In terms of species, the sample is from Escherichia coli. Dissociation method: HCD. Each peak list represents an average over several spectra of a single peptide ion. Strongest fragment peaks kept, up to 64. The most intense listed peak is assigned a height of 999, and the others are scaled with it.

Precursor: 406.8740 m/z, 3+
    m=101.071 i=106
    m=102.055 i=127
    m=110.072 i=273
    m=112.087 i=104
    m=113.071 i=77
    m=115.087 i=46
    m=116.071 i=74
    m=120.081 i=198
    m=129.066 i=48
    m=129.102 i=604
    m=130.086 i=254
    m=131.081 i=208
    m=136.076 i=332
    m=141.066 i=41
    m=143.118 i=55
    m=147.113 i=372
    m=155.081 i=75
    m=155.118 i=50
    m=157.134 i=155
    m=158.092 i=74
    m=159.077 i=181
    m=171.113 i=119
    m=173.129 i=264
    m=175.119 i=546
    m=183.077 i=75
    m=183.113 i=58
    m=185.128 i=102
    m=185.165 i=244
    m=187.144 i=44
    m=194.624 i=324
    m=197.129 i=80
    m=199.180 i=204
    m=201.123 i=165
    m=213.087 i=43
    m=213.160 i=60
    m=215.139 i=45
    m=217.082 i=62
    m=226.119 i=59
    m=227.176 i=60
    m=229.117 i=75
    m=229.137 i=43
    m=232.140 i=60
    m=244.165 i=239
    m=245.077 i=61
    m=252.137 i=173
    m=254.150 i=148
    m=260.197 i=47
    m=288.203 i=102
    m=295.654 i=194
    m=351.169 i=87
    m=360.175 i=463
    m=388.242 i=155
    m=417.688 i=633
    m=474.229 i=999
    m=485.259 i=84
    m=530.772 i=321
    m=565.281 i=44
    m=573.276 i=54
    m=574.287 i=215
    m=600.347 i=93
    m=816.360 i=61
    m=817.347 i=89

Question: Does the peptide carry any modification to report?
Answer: Yes, the peptide bears deamidation on N8.

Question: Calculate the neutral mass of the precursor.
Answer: Multiplying (m/z − 1.00728) by 3 gives a neutral mass of 1217.600 Da.

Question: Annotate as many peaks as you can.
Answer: 175.119 y1 +R | 388.242 y3 +GR | 194.624 y3++ | 252.137 y4++ +N[Deamidated] | 295.654 y5++ +S | 360.175 y6++ +E | 417.688 y7++ +D | 474.229 y8++ +I | 530.772 y9++ +I | 574.287 y10++ +S | 159.077 b2 +AS | 158.092 y1-NH3 | 485.259 y4-H2O | 573.276 y5-NH3 | 351.169 y6-H2O++ | 816.360 y7-H2O | 817.347 y7-NH3 | 565.281 y10-H2O++ | 141.066 b2-H2O | 254.150 b3-H2O | 131.081 a2 | 244.165 a3 | 173.129 internal SI-CO | 183.113 internal SI-H2O | 199.180 internal II-CO | 201.123 internal SI | 217.082 internal ES | 227.176 internal II | 229.117 internal ID | 245.077 internal DE | 102.055 imm(E) | 112.087 imm(R-NH3)

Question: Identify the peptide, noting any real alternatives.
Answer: ASIIDESN[Deamidated]GRR (confidence 0.99)

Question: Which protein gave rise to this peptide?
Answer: Glycogen phosphorylase (glgP, P0AC86), residues 410 to 420.